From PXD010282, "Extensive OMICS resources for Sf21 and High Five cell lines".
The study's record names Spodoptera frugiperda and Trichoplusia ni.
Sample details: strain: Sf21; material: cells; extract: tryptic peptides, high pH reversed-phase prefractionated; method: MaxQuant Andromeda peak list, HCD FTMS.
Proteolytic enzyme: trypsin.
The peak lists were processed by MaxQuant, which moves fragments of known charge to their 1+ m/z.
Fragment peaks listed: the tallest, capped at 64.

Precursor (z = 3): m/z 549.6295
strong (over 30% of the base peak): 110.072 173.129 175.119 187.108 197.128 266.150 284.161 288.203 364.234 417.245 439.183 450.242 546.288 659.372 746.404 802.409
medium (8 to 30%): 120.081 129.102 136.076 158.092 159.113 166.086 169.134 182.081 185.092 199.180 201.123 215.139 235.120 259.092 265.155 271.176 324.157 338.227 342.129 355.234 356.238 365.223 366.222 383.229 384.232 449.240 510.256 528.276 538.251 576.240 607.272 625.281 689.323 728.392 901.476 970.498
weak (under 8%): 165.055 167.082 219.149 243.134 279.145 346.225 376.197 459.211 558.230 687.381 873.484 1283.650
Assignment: IIHPPEDVSLEEIR
P(correct): 99%
Mods: none; Explained intensity: 62%; Precursor neutral mass: 1645.867 Da; Order not shown by the fragments: I1-H3, P4-E6
Peak labels: 546.288 [y4]; 746.404 [y6]; 439.183 [internal-PPED]; 288.203 [y2]; 802.409 [b7]; 659.372 [y5]; 173.129 [internal-SL-28]; 175.119 [y1]; 364.234 [b3]; 110.072 [H immonium]; 417.245 [y3]; 187.108 [internal-VS]; 201.123 [internal-SL]; 970.498 [b9-18]; 159.113 [internal-VS-28]; 528.276 [y4-18]; 271.176 [y2-17]; 199.180 [a2]; 538.251 [internal-PPEDV]; 324.157 [internal-PPE]; 901.476 [b8]; 342.129 [internal-PED]; 158.092 [y1-17]; 235.120 [internal-HP]; 625.281 [internal-PPEDVS]; 215.139 [internal-LE-28]; 259.092 [internal-EE]; 728.392 [y6-18]; 873.484 [a8]; 346.225 [b3-18]; 687.381 [b6]; 243.134 [internal-LE]; 1283.650 [y11]; 459.211 [internal-SLEE]